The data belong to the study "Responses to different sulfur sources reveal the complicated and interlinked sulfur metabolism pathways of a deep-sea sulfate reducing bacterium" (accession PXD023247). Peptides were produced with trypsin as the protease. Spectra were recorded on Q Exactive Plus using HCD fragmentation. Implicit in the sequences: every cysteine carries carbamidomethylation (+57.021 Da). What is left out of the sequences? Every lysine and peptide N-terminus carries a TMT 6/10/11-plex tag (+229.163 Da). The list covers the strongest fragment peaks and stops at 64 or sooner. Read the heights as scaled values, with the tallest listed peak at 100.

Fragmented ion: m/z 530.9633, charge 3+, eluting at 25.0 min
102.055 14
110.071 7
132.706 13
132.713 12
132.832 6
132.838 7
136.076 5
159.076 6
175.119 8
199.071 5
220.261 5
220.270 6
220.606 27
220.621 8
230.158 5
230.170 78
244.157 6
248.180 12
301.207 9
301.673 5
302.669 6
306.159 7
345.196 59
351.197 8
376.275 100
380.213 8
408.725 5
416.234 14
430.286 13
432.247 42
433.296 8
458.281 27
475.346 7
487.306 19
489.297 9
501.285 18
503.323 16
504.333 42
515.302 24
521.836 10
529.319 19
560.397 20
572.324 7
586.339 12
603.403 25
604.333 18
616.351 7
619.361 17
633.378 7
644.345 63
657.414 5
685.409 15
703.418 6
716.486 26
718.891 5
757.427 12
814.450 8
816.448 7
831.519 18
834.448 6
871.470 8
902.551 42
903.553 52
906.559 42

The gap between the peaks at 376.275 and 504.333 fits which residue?
A residue mass of 128.059, that of glutamine (Q), matches the observed gap of 128.058.

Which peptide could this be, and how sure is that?
ADVELGGTDQK (confidence 0.99)

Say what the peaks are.
* 376.28 = y1
* 230.17 = cleaved tag
* 644.35 = b4
* 504.33 = y2
* 515.30 = b3
* 487.31 = a3
* 619.36 = y3
* 102.06 = imm(E)
* 416.23 = b2
* 757.43 = b5
* 301.21 = b1
* 814.45 = b6
* 871.47 = b7
* 380.21 = y5-H2O++
* 616.35 = a4
* 816.45 = y6-H2O
* 834.45 = y6
* 244.16 = y2-NH3++
* 301.67 = y3-NH3++
* 408.73 = y6-H2O++